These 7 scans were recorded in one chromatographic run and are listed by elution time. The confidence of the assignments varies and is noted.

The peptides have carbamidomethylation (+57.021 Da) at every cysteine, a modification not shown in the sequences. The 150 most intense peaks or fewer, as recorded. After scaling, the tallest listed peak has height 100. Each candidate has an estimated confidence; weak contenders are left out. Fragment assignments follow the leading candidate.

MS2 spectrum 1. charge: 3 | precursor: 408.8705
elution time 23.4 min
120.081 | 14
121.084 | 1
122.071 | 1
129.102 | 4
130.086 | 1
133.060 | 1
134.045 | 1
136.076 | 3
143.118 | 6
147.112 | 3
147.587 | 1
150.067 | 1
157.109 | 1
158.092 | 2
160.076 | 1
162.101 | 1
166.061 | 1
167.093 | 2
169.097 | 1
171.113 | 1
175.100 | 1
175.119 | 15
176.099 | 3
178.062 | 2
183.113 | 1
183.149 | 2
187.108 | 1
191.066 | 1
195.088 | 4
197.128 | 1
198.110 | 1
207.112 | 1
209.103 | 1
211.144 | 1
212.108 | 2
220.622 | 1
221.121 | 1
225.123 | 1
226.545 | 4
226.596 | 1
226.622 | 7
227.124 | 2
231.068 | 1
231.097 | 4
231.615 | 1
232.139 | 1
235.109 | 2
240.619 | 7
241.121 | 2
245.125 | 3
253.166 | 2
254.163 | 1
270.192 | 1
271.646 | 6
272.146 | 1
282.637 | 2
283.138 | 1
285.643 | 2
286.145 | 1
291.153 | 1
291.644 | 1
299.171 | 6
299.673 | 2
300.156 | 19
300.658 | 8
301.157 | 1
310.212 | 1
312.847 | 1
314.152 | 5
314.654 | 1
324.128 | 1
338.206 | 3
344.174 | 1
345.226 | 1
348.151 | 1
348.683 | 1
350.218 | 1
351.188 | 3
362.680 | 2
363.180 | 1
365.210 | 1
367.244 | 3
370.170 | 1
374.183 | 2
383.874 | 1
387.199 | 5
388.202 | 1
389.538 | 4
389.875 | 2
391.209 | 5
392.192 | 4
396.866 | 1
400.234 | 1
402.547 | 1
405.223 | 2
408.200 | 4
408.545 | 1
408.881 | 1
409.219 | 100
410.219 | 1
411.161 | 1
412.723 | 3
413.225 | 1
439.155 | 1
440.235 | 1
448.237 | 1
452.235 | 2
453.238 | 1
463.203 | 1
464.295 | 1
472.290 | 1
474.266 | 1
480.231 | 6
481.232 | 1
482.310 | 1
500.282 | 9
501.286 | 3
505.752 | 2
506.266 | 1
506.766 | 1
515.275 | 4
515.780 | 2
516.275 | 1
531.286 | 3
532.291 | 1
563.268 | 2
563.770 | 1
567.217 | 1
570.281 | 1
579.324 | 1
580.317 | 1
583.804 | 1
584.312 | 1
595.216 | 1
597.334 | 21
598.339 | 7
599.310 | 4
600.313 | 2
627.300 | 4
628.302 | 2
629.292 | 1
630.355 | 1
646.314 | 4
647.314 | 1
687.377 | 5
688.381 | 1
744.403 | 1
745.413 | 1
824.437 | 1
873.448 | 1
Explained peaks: y1-H2O at 157.11, y1-NH3 at 158.09, y1 at 175.12, a2 at 187.11, y2 at 232.14, y3 at 345.23, y8++ at 412.72, y8++ 13C at 413.23, y9++ at 448.24, y10++ at 505.75, y11++ at 563.27, y11++ 13C at 563.77, y6 at 630.36, y7 at 687.38, y7 13C at 688.38, y8 at 824.44
Proposed peptides:
- VDDAHGEGVLGR	fairly confident
Mods: none
Mass error: +0.2 ppm
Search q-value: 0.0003
Organism: Fervidobacterium pennivorans

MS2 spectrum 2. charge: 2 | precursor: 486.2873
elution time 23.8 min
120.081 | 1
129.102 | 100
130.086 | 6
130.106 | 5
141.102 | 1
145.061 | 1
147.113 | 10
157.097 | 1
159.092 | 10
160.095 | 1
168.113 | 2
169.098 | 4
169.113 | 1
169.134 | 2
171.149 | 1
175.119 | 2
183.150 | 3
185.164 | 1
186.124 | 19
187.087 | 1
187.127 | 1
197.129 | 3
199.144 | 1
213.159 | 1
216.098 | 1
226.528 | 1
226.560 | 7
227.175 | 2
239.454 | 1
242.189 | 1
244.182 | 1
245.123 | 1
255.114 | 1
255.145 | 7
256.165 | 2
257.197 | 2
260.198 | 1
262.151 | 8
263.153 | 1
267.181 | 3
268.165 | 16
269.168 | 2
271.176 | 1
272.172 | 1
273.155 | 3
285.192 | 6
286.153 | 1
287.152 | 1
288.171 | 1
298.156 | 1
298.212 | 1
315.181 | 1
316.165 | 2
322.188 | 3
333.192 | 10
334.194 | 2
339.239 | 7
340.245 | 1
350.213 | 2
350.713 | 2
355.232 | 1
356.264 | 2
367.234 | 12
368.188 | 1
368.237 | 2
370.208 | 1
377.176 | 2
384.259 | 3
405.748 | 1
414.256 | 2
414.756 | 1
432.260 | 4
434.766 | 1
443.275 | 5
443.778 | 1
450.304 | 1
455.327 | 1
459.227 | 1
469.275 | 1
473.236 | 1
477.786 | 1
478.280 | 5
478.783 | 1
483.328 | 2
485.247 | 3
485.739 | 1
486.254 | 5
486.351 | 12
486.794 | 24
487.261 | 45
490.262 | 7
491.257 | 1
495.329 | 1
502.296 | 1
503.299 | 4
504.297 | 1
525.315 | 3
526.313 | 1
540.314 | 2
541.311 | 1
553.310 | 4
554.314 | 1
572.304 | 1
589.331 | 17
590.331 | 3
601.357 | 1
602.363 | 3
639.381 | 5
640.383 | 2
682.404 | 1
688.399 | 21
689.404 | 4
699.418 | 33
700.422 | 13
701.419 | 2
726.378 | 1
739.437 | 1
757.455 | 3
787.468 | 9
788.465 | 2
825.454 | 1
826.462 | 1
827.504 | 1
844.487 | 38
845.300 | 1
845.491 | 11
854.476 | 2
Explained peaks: y1-H2O at 129.10, y1-NH3 at 130.09, y1-H2O 13C at 130.11, b2 at 145.06, y1 at 147.11, imm. W at 159.09, imm. W 13C at 160.10, b3-H2O at 255.15, internal PVA at 268.17, internal PVA 13C at 269.17, b3 at 273.16, y2-H2O at 315.18, y2-NH3 at 316.17, y2 at 333.19, y2 13C at 334.19, y6++ at 350.21, y6++ 13C at 350.71, internal PVAV at 367.23, internal PVAV 13C at 368.24, b4 at 370.21, y7-NH3++ at 405.75, y7++ at 414.26, y7++ 13C at 414.76, y3 at 432.26, b5 at 469.28, y4 at 503.30, y4 13C at 504.30, b6 at 540.31, internal PVAVW at 553.31, internal PVAVW 13C at 554.31, y5 at 602.36, b7 at 639.38, b7 13C at 640.38, y6 at 699.42, y6 13C at 700.42, b8 at 825.45, b8 13C at 826.46, y7 at 827.50
Proposed peptides:
- SGKPVAVWK	confident
Mods: none
Mass error: +0.0 ppm
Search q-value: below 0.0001
Organism: Fervidobacterium pennivorans

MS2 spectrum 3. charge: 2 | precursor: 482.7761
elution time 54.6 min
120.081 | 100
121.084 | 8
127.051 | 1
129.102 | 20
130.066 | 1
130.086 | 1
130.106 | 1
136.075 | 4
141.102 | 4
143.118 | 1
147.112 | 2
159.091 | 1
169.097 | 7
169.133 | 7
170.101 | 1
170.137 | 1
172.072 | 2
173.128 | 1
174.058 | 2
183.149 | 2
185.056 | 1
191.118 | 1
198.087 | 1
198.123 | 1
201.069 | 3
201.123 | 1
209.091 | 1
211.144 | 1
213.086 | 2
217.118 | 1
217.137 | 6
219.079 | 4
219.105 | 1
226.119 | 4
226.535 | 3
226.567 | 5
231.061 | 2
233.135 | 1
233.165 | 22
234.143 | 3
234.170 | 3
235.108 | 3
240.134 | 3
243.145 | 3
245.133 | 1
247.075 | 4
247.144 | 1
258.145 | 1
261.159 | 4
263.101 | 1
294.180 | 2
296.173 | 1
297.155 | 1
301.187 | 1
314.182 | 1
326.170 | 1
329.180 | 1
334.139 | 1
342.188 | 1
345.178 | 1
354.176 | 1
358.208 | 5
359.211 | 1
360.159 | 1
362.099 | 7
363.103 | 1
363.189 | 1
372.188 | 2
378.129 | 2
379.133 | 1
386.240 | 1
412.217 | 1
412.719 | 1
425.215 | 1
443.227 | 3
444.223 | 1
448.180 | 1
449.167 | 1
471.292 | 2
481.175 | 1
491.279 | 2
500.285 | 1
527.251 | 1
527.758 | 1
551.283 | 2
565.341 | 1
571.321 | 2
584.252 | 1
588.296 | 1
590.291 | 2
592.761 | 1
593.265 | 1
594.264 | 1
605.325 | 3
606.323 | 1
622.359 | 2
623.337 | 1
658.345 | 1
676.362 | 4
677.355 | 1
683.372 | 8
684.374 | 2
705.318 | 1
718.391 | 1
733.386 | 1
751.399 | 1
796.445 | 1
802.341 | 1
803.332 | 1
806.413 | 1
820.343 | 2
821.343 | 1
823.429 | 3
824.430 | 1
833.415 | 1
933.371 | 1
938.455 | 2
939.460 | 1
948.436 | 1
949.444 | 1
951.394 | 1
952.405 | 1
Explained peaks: y1-H2O at 129.10, y1-NH3 at 130.09, y1-H2O 13C at 130.11, a2 at 141.10, y1 at 147.11, b2 at 169.10, b2 13C at 170.10, y3-H2O at 243.15, y7++ at 342.19, y4 at 358.21, y4 13C at 359.21, y5 at 471.29, y7 at 683.37, y7 13C at 684.37
Proposed peptides:
- APIPDLPGGK	fairly confident
Mods: none
Mass error: -1.3 ppm
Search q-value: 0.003
Organism: Fervidobacterium pennivorans

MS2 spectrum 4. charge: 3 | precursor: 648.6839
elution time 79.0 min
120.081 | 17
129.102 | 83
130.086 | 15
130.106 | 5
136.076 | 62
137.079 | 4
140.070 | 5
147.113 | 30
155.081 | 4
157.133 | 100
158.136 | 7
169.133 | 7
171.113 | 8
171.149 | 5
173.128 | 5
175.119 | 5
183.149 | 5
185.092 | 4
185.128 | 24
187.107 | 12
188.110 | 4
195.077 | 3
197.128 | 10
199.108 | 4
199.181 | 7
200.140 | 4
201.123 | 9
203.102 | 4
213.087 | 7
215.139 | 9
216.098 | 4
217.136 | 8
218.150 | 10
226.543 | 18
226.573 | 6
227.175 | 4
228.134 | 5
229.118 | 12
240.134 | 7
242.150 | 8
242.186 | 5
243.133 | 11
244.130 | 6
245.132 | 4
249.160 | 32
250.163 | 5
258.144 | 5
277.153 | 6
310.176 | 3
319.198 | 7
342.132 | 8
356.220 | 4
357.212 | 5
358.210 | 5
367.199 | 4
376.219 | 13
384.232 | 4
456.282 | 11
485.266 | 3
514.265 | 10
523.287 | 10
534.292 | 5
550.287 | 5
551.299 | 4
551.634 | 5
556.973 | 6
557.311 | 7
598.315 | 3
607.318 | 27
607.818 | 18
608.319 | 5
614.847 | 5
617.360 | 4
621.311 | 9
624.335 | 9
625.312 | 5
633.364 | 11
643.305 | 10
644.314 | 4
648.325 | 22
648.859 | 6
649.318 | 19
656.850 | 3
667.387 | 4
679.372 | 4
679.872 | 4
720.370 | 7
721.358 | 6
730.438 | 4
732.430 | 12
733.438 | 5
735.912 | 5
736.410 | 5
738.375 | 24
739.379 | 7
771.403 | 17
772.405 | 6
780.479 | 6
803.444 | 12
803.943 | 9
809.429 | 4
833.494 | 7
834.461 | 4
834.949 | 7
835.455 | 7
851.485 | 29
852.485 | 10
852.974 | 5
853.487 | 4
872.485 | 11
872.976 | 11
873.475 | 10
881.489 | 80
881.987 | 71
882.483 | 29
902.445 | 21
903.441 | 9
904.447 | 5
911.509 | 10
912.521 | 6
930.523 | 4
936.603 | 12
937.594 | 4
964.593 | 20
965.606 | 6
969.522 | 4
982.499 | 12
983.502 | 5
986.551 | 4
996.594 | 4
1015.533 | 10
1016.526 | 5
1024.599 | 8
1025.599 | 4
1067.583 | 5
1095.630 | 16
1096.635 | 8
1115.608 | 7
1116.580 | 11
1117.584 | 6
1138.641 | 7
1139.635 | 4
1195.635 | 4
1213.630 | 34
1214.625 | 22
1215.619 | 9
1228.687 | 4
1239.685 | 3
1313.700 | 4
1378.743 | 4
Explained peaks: y1-H2O at 129.10, y1-NH3 at 130.09, y1-H2O 13C at 130.11, y1 at 147.11, a2 at 203.10, b2-H2O at 213.09, b3-H2O at 342.13, y6-NH3++ at 357.21, y8-NH3++ at 485.27, y10++ at 614.85, y5 at 617.36, y11++ at 679.37, y11++ 13C at 679.87, y6 at 730.44, y12++ at 735.91, y12++ 13C at 736.41, y8 at 986.55, y9 at 1115.61, y10 at 1228.69
Proposed peptides:
- ETELLEIEQQLDQKVK picked at isotope +1	fairly confident
Mods: none
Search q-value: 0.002
Organism: Fervidobacterium pennivorans

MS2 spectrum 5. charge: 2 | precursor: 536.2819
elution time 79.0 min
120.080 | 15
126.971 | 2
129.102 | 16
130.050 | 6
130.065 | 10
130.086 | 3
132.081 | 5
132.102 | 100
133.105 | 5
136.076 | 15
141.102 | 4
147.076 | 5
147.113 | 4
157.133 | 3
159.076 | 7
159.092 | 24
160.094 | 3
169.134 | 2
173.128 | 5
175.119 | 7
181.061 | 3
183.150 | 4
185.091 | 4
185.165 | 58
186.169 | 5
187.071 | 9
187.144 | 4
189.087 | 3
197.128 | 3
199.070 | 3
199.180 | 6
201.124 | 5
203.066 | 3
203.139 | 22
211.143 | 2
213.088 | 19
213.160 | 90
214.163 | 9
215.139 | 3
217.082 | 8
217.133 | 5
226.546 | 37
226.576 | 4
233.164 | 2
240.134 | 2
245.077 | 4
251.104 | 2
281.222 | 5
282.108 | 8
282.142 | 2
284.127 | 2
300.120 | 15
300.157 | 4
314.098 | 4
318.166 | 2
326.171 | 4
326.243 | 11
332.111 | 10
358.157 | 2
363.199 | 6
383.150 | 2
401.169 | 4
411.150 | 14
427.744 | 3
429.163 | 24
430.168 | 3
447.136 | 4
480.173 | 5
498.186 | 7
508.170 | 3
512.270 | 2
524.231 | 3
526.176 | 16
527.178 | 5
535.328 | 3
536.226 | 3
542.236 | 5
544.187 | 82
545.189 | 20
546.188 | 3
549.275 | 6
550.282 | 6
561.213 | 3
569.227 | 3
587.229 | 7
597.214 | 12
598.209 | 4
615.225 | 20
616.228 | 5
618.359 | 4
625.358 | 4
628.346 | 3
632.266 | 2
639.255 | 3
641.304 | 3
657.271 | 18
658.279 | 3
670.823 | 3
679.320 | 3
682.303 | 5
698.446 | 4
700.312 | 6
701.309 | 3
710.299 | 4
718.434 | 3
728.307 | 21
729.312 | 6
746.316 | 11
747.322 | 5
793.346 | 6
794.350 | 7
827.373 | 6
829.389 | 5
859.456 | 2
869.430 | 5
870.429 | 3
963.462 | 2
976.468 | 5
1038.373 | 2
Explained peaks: y1 at 132.10, y1 13C at 133.11, a2 at 185.17, a2 13C at 186.17, y2 at 203.14, b2 at 213.16, b2 13C at 214.16, internal PDS-H2O at 282.11, internal PDS at 300.12, y3-H2O at 300.16, internal DSE-H2O at 314.10, y3 at 318.17, internal IPD at 326.17, b3 at 326.24, internal DSE at 332.11, internal PDSE at 429.16, internal PDSE 13C at 430.17, internal DSED at 447.14, internal PDSED at 544.19, internal PDSED 13C at 545.19, internal PDSED 13C2 at 546.19, internal PDSEDA at 615.23, internal PDSEDA 13C at 616.23, b6 at 625.36, y7-H2O at 728.31, y7-H2O 13C at 729.31, y7 at 746.32, y7 13C at 747.32, b8 at 869.43, b8 13C at 870.43
Proposed peptides:
- IVIPDSEDAL	fairly confident
Mods: none
Mass error: -0.3 ppm
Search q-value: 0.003
Organism: Fervidobacterium pennivorans

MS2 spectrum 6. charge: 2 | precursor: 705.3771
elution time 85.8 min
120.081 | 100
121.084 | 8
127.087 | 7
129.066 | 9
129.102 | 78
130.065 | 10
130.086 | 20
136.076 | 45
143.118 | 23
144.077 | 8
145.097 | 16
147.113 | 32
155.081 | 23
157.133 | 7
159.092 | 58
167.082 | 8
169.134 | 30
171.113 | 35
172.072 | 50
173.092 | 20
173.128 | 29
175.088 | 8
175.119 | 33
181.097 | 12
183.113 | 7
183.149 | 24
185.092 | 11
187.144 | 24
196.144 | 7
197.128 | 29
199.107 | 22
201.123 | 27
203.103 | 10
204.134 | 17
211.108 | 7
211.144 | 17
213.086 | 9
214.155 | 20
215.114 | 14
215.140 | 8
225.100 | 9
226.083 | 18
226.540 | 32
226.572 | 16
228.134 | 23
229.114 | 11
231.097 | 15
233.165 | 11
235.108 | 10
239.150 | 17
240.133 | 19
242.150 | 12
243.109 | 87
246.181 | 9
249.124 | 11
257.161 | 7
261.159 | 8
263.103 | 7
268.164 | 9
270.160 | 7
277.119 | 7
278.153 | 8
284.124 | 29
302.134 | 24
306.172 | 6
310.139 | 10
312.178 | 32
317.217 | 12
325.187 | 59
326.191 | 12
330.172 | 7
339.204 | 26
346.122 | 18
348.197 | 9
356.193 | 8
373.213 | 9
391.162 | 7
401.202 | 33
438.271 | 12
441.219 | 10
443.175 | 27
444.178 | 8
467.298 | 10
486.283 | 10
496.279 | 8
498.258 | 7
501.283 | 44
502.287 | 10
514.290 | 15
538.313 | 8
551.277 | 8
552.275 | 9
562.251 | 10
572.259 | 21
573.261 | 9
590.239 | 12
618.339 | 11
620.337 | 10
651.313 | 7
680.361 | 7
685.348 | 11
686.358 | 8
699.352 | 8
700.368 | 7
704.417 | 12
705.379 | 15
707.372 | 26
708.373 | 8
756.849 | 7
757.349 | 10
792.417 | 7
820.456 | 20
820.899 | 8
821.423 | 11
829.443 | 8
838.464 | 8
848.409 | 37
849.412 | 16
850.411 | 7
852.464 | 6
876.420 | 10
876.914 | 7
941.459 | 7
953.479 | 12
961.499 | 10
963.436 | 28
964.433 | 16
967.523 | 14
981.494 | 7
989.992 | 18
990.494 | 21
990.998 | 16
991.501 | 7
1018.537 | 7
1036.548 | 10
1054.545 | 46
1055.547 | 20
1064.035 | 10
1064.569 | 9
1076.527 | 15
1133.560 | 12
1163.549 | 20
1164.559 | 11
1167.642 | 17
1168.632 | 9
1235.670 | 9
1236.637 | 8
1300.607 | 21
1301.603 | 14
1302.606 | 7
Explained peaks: imm. F at 120.08, imm. F 13C at 121.08, y1-H2O at 129.10, y1-NH3 at 130.09, a2 at 144.08, y1 at 147.11, imm. W at 159.09, b2 at 172.07, y2 at 204.13, a3 at 215.11, b3-H2O at 225.10, b3-NH3 at 226.08, internal GAL at 242.15, b3 at 243.11, y3 at 317.22, b4 at 356.19, internal STW[+15.9949] at 391.16, y4-H2O at 501.28, y4-H2O 13C at 502.29, y5 at 620.34, parent++ at 705.38, y6 at 707.37, y6 13C at 708.37, y7 at 820.46, y8 at 967.52, y9-H2O at 1036.55, y10 at 1167.64
Proposed peptides:
- NGALSFISTW[+15.9949]IGK	leaning

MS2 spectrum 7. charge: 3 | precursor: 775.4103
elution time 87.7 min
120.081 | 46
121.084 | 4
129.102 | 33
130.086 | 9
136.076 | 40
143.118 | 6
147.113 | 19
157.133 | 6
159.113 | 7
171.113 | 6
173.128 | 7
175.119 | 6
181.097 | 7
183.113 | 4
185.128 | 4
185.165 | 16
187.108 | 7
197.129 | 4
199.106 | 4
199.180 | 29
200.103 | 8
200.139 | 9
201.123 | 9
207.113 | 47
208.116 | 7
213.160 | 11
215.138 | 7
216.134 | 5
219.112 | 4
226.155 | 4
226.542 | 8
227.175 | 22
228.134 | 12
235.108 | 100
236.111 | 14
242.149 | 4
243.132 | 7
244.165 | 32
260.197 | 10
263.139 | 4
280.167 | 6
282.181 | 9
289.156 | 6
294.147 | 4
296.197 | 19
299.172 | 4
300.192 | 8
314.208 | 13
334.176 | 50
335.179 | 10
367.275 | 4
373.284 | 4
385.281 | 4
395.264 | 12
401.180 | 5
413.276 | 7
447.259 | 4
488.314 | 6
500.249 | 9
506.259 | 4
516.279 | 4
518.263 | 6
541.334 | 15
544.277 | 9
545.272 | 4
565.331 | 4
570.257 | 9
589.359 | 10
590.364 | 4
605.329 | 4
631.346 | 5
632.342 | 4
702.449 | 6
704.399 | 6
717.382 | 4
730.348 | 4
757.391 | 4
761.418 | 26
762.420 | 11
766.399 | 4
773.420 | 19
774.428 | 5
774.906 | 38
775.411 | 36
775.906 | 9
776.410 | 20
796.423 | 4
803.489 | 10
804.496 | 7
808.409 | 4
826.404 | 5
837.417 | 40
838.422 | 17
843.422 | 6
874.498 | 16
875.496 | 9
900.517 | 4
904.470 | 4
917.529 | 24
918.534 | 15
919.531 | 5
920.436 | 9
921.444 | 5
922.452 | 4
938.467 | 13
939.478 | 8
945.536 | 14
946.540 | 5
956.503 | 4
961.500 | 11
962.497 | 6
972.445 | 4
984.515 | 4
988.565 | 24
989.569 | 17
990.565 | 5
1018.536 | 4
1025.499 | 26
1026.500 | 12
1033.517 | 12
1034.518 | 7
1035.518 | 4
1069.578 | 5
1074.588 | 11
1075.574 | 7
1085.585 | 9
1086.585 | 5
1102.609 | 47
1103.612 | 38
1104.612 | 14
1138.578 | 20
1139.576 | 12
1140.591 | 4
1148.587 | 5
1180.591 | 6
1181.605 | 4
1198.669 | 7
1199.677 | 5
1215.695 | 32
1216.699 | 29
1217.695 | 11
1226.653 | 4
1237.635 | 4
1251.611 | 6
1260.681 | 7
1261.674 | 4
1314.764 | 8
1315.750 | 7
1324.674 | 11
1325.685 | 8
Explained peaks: imm. F at 120.08, imm. F 13C at 121.08, y1-H2O at 129.10, y1-NH3 at 130.09, imm. Y at 136.08, y1 at 147.11, b2-NH3 at 199.11, b2 at 216.13, y2-H2O at 226.16, internal AIG at 242.15, y2 at 244.17, internal IGY at 334.18, internal IGY 13C at 335.18, y5 at 541.33, b5 at 605.33, y6 at 704.40, y7 at 761.42, y7 13C at 762.42, parent+++ at 775.41, y8 at 874.50, y8 13C at 875.50, b8 at 920.44, b8 13C at 921.44, b8 13C2 at 922.45, y9 at 945.54, y9 13C at 946.54, b9 at 1033.52, b9 13C at 1034.52, b9 13C2 at 1035.52, b10 at 1180.59, b10 13C at 1181.61
Proposed peptides:
- SKELFEEGIFAQAIGYPTVPK	confident
Mods: none
Mass error: -0.4 ppm
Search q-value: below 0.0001
Organism: Fervidobacterium pennivorans

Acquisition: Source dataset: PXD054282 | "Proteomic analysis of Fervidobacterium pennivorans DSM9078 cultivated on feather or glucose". Sample source (organism): Fervidobacterium pennivorans DSM 9078. Experimental condition: strain: DSM 9078; genome: CP003260. The proteins had been digested by trypsin. Instrument | Orbitrap Exploris 480.